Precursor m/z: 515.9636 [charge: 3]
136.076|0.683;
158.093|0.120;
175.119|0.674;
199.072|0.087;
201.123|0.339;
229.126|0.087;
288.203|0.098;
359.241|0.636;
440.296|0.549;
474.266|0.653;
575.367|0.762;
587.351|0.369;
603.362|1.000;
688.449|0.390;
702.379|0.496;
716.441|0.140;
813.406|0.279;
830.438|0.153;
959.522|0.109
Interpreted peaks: 175.119: y1; 359.241: y3; 474.266: y4; 587.351: y5; 702.379: y6; 830.438: y7; 440.296: b4; 603.362: b5; 716.441: b6; 959.522: b8; 158.093: y1-NH3; 229.126: y2-NH3; 813.406: y7-NH3; 575.367: a5; 688.449: a6; 136.076: imm Y
Putative peptide: RLLGYLQDIDIAR (99%)
Theoretical neutral mass: 1544.8675 Da; Mass error: +1.0 ppm; Precursor neutral mass: 1544.869 Da; Residues the ladder does not order: R1-G4, I11-A12

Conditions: The origin of the sample is Microbacterium sp. LEw-1055. For digestion, trypsin was used. Data acquired on Q Exactive HF.